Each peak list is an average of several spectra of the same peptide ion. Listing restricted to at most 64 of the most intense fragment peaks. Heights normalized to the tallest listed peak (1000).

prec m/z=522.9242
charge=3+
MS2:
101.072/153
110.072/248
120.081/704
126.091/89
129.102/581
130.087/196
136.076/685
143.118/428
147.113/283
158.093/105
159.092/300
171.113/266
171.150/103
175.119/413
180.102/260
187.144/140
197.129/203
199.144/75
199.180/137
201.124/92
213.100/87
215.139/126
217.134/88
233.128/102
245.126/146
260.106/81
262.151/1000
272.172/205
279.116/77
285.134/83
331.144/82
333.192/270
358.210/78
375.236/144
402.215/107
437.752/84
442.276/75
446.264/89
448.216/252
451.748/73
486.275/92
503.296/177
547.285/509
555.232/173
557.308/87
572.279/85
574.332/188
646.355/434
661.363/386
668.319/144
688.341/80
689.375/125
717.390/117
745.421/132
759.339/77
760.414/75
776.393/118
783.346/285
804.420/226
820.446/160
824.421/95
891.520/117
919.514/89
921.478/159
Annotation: imm(Q) = 101.072 | imm(Y) = 136.076 | a2 = 143.118 | y1-NH3 = 158.093 | b2 = 171.113 | y1 = 175.119 | y2-NH3 = 245.126 | y2 = 262.151 | y3-NH3 = 358.210 | y3 = 375.236 | y4 = 503.296 | y5-NH3 = 557.308 | y5 = 574.332 | y6 = 661.363 | y7 = 824.421 | y8 = 921.478
Peptide call: AVVC(cam)SEPYSAQLSR, probability 99%
Modifications: carbamidomethylation on C4 | Chemical formula: C66H107N19O23S | Theoretical neutral mass: 1565.7508 Da | Matched intensity: 35% | Backbone bonds with an ion: 9 of 13 | From protein: Ribose-5-phosphate isomerase B (rpiB, P37351) | Organism: Escherichia coli | Residues whose order the peaks leave open: A1-V2, V3-E6

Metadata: The origin of the sample is Escherichia coli. Tandem mass spectra were obtained by HCD.